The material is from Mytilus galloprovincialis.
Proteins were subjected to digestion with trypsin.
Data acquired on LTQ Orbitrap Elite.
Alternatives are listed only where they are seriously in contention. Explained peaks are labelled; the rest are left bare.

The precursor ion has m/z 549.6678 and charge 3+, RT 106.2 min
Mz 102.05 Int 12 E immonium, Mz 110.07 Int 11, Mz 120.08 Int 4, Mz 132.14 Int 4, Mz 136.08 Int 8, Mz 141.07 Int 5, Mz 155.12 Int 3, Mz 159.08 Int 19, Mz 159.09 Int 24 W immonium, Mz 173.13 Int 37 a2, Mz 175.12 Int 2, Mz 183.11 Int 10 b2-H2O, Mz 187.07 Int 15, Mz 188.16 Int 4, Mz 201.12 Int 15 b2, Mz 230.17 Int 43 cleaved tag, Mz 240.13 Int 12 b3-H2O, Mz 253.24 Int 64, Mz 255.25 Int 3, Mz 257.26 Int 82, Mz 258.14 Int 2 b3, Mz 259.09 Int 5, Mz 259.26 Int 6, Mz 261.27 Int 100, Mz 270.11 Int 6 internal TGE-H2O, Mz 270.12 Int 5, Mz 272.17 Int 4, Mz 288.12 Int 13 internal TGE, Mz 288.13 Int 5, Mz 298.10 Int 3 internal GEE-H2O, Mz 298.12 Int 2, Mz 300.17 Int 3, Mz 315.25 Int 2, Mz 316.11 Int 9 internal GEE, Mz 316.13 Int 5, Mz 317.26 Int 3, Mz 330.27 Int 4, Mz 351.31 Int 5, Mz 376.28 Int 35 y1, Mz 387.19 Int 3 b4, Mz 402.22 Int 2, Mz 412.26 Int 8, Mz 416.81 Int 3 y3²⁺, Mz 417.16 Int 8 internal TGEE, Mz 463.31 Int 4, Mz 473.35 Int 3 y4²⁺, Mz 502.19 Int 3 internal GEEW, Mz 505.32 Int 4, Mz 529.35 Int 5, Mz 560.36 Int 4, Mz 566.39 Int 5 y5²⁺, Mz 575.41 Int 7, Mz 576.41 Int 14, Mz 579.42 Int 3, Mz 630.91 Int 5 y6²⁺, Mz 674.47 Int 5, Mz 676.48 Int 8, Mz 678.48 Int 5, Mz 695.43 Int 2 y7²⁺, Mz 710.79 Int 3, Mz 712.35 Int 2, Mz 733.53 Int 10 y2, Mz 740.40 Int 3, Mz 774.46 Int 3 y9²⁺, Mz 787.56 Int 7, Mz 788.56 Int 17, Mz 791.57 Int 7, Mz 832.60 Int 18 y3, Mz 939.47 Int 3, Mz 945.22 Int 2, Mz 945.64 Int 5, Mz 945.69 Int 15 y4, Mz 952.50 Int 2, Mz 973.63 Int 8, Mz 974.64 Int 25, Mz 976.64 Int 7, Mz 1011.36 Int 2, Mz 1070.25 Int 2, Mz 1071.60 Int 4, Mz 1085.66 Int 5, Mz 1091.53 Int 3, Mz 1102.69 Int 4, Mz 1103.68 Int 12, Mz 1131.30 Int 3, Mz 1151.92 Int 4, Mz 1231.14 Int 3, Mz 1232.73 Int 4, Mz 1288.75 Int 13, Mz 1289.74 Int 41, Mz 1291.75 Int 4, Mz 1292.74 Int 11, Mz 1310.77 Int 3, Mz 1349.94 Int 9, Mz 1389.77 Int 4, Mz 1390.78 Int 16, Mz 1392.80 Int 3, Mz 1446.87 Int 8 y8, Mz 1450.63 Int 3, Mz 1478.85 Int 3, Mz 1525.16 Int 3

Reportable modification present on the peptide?
Yes, namely a TMT 6/10/11-plex tag on K9 and a TMT 6/10/11-plex tag on K10.

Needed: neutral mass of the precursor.
That works out to 1645.982 Da: (m/z − 1.00728) × 3.

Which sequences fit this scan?
VTGEEWLVK[TMT6plex]K[TMT6plex] 0.99